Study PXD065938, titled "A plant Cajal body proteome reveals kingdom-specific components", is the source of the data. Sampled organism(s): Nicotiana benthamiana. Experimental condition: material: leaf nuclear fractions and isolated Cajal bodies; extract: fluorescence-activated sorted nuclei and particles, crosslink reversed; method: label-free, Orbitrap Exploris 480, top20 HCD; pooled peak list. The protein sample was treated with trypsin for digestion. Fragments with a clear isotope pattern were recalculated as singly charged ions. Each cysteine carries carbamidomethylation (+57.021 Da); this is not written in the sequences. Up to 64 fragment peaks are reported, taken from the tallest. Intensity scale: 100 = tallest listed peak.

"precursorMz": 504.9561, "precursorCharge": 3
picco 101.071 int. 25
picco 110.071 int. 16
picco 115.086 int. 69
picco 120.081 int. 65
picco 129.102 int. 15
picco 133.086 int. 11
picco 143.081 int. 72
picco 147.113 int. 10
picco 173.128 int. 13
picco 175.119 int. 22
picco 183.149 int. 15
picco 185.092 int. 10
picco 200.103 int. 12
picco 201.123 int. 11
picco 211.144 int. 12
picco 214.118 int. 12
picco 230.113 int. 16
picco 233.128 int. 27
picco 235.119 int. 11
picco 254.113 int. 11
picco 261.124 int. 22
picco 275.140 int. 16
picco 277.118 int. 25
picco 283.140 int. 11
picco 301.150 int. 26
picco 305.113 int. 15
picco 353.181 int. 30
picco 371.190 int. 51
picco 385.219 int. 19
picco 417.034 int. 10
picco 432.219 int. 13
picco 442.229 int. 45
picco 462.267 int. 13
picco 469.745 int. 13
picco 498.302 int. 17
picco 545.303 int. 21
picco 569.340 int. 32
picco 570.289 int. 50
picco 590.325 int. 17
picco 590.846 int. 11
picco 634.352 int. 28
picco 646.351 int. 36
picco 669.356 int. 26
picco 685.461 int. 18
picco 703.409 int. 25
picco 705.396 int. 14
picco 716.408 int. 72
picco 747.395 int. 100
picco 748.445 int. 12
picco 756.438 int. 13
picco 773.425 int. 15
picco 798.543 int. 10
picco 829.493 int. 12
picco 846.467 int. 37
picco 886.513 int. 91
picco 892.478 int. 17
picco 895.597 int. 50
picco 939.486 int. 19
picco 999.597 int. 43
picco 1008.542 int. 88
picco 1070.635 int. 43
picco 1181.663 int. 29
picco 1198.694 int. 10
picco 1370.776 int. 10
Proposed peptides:
- AAATQALGLFALHTK, near certain
Mods: none | Elemental formula: C69H113N19O19 | Monoisotopic mass: 1511.8460 Da | Error: +0.3 ppm | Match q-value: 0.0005 | Precursor neutral mass: 1511.846 Da | Residues the ladder does not order: H13-T14
Labelled peaks: 101.071 imm. Q, 110.071 imm. H, 115.086 a2, 120.081 imm. F, 129.102 y1-H2O, 143.081 b2, 147.113 y1, 214.118 b3, 283.140 internal ATQ-H2O, 301.150 internal ATQ, 385.219 y3, 498.302 y4, 569.340 y5, 590.846 y11-H2O^2+, 716.408 y6, 829.493 y7, 886.513 y8, 999.597 y9, 1070.635 y10, 1181.663 y11-NH3, 1198.694 y11, 1370.776 y13